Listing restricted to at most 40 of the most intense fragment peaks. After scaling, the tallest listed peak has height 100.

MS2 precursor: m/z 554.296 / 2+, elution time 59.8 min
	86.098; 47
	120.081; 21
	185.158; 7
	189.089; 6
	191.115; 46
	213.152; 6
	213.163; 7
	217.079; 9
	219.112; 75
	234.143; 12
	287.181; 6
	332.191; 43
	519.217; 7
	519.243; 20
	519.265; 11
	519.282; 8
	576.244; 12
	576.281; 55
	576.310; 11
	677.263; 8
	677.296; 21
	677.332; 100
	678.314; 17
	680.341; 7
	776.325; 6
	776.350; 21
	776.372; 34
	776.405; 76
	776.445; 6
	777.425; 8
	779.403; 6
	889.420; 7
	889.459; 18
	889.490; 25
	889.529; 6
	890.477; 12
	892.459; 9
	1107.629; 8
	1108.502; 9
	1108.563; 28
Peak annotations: immonium L/I 86.098, immonium F 120.081, a2 191.115, int IV 213.163, b2 219.112, y2 234.143, b3 332.191, y5 519.265, y6 576.281, y7 677.332, y8 776.405, y9 889.490
Likeliest peptide: AFIVTGPGMSK - 0.99
Modifications: none | Molecular formula: C50H82N12O14S | Monoisotopic mass: 1106.5794 Da | Backbone bonds with an ion: 6 of 10 | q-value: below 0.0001 | Organism: Limosilactobacillus reuteri | Precursor neutral mass: 1106.577 Da

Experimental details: Recorded for this sample: organism: Lactobacillus reuteri; strain: ATCC 23272; material: cell pellet; time: 60 h growth; medium: MRS broth, anaerobic. Protein digestion was performed with trypsin. Measured on TripleTOF 5600.